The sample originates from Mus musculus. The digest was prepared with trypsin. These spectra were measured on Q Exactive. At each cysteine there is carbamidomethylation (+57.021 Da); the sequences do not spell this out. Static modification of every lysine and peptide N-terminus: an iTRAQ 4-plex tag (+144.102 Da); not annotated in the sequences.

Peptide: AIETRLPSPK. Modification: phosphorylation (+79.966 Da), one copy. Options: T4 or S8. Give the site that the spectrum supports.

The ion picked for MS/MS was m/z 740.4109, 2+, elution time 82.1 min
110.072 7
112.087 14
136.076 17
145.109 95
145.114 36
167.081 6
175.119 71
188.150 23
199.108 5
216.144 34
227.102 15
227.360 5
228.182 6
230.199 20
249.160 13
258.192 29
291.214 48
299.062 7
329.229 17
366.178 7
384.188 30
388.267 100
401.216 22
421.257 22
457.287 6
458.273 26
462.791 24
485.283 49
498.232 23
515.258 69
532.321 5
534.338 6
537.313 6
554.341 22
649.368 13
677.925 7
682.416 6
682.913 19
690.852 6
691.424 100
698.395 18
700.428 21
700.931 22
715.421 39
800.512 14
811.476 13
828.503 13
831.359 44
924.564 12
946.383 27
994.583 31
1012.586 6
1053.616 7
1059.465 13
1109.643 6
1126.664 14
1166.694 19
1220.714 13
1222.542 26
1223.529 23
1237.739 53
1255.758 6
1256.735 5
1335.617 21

The site that agrees with b5+ at 715.421 and b6+ at 828.503 is S8 and not T4. S8 carries the modification: AIETRLPS[Phospho]PK.

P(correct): 99%
Annotated peaks:
* 112.087 = imm R-NH3
* 145.109 = cleaved tag
* 188.150 = a1+
* 216.144 = b1+
* 291.214 = y1+
* 329.229 = b2+
* 388.267 = y2+
* 457.287 = y3-H3PO4+
* 458.273 = b3+
* 462.791 = y7-H3PO4++
* 554.341 = y4-H3PO4+
* 691.424 = precursor-H3PO4++
* 698.395 = b5-NH3+
* 715.421 = b5+
* 800.512 = a6+
* 811.476 = b6-NH3+
* 828.503 = b6+
* 924.564 = y7-H3PO4+
* 994.583 = b8-H3PO4+
* 1053.616 = y8-H3PO4+
* 1166.694 = y9-H3PO4+